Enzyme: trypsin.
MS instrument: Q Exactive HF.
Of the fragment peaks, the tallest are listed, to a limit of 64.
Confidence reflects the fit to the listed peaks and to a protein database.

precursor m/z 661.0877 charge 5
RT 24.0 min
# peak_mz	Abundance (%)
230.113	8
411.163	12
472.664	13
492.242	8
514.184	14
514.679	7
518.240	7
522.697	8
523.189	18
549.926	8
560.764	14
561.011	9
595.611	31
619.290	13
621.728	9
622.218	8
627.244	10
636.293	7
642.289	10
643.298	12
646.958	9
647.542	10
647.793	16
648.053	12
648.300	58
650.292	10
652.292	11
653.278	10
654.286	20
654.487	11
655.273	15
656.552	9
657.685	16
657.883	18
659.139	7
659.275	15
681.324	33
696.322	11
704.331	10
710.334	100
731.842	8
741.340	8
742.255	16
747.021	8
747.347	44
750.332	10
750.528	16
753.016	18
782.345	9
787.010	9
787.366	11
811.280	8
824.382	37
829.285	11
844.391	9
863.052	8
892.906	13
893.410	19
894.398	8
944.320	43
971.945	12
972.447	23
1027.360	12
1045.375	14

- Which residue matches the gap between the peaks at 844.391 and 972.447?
  The interval measures 128.056 and matches glutamine (Q), residue mass 128.059.

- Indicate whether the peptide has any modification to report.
  No modifications to list.

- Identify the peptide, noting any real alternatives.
  SEGHSEDSDTQSVSAHGQAGPHQQSHQESTR
Confidence: 99%

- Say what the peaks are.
  710.334 y20+++ | 648.300 y18+++ | 944.320 b9 | 824.382 y15++ | 681.324 y19+++ | 595.611 y16+++ | 972.447 y8 | 893.410 y16++ iso1 | 753.016 y21+++ | 523.189 b10++ | 657.883 p-NH3^5 iso1 | 657.685 p-NH3^5 | 742.255 b7 | 1045.375 b10 | 514.184 b10-H2O++ | 619.290 y10++ | 472.664 b9++ | 892.906 y16++ | 971.945 y18++ | 1027.360 b10-H2O | 411.163 b4 | 787.366 y14-NH3++ | 696.322 y12++ | 829.285 b8 | 627.244 b6 | 621.728 b12-H2O++ | 844.391 y7 | 731.842 y13++ | 492.242 y4 | 811.280 b8-H2O | 549.926 y15+++ | 622.218 b12-NH3++ | 230.113 internal TQ

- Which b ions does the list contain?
  b4, b6, b7, b8, b9 and b10.

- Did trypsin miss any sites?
  There are none.